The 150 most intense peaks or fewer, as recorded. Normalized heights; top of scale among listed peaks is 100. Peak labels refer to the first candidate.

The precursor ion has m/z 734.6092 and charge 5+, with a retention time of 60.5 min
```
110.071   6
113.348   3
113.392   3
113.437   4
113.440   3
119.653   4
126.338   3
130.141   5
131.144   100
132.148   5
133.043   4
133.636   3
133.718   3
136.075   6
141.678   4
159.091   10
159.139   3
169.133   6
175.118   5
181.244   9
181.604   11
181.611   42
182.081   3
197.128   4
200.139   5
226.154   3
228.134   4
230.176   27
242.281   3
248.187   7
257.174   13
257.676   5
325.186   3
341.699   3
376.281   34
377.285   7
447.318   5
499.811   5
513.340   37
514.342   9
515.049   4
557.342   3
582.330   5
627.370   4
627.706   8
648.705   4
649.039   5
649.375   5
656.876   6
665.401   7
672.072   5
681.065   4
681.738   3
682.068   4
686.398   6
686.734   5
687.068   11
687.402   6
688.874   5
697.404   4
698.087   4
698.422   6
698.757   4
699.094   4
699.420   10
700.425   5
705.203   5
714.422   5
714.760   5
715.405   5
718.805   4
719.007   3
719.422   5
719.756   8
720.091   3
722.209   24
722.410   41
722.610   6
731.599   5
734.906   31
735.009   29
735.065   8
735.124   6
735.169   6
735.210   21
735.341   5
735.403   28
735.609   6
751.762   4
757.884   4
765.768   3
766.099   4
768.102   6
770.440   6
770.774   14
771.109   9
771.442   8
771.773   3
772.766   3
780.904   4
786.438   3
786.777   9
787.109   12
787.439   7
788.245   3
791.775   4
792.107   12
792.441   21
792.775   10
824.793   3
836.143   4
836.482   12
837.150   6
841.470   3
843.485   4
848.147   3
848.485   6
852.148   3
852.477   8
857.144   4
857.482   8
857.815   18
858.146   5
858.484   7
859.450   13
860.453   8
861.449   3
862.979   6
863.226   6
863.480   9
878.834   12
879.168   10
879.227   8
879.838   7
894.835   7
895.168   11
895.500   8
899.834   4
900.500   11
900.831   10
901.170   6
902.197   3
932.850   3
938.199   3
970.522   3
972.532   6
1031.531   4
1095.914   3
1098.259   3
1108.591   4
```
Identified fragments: 131.144: reporter ion, 513.340: y(2), 376.281: y(1), 857.815: b(18)^3 2nd isotope, 257.174: y(2)^2, 859.450: y(4), 687.068: b(13)^3 2nd isotope, 699.420: y(3), 159.091: immonium W, 514.342: y(2) isotope, 860.453: y(4) isotope, 857.482: b(18)^3 isotope, 719.756: b(14)^3 isotope, 377.285: y(1) isotope, 972.532: y(5), 687.402: b(13)^3 3rd isotope, 110.071: immonium H, 686.398: b(13)^3, 132.148: reporter ion isotope, 257.676: y(2)^2 isotope, 649.375: b(12)^3 2nd isotope, 858.146: b(18)^3 3rd isotope, 130.141: reporter ion, 719.422: b(14)^3, 686.734: b(13)^3 isotope, 700.425: y(3) isotope, 649.039: b(12)^3 isotope, 133.043: immonium C(cam), 857.144: b(18)^3, 899.834: b(19)^3, 648.705: b(12)^3, 791.775: b(16)^3, 861.449: y(4) 2nd isotope, 720.091: b(14)^3 2nd isotope, 772.766: b(15)^3, 341.699: y(3)-17^2
Putative peptide: [TMT6plex]-M[Oxidation]EAAGK[TMT6plex]PTDK[TMT6plex]PNLVC[Carbamidomethyl]GPVQIC[Carbamidomethyl]WHK[TMT6plex] (very high)
Modified residues: a TMT 6/10/11-plex tag on the N-terminus, oxidation on M1, a TMT 6/10/11-plex tag on K6, a TMT 6/10/11-plex tag on K10, carbamidomethylation on C15, carbamidomethylation on C21 and a TMT 6/10/11-plex tag on K24; Calculated monoisotopic mass: 3667.9812 Da

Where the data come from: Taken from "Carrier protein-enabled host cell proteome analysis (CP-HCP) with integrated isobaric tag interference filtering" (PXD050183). Material from Escherichia coli was analysed. The study tests how a high-abundance recombinant protein (BSA) interferes with quantification of E. coli host cell proteins in TMT-multiplexed carrier-proteome experiments. It compares MS2 and MS3 (SPS with real-time search) acquisition methods and introduces an interference detection channel to flag co-isolation and co-fragmentation. Cleaved with trypsin. Measured on Orbitrap Fusion (HCD).